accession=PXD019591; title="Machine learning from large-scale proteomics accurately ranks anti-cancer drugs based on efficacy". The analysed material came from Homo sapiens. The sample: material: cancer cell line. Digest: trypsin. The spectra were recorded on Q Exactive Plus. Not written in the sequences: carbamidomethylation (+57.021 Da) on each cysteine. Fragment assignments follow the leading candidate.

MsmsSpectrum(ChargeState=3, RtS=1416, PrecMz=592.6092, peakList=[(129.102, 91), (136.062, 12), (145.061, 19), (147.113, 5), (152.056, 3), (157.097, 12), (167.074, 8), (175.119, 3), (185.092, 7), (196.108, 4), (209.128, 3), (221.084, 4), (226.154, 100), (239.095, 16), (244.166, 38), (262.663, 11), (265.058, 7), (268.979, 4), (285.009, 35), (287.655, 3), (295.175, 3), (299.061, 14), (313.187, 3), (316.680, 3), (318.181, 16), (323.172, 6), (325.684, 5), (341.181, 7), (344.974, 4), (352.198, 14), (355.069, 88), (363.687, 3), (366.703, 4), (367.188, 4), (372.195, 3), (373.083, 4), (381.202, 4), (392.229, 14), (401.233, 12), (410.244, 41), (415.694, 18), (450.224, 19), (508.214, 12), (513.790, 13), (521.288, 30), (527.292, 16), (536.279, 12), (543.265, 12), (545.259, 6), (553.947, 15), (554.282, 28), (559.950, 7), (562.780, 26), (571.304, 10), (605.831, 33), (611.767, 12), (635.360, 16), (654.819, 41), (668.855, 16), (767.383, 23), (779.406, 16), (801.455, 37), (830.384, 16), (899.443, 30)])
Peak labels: 129.102 y1-H2O+ | 145.061 b2+ | 147.113 y1+ | 157.097 y3-H3PO4++ | 226.154 y2-H2O+ | 244.166 y2+ | 313.187 y3-H3PO4+ | 323.172 int. PQP | 352.198 b4-H2O+ | 367.188 y6++ | 381.202 b8-H2O++ | 410.244 y4-H3PO4+ | 450.224 y8-H3PO4++ | 508.214 y4+ | 536.279 b6-H2O+ | 559.950 precursor-H3PO4+++ | 562.780 y10-H3PO4++ | 611.767 y10++ | 654.819 y12-H3PO4++ | 779.406 b8+ | 899.443 y8-H3PO4+
Suggested sequence: GSPKPSPQPS(ph)PKPS(ph)PK [99%]
Theoretical neutral mass: 1774.8056 Da | Error: +0.1 ppm | Explained intensity: 47% | Bond coverage: 7 of 15 | Protein: Leiomodin-1 (LMOD1, P29536) | Position in protein: 507-522 | Organism: Homo sapiens | Neutral mass: 1774.806 Da | Stretches of unproven order: G1-S2, P3-S6, P7-Q8, P9-S10, P11-K12, P13-S14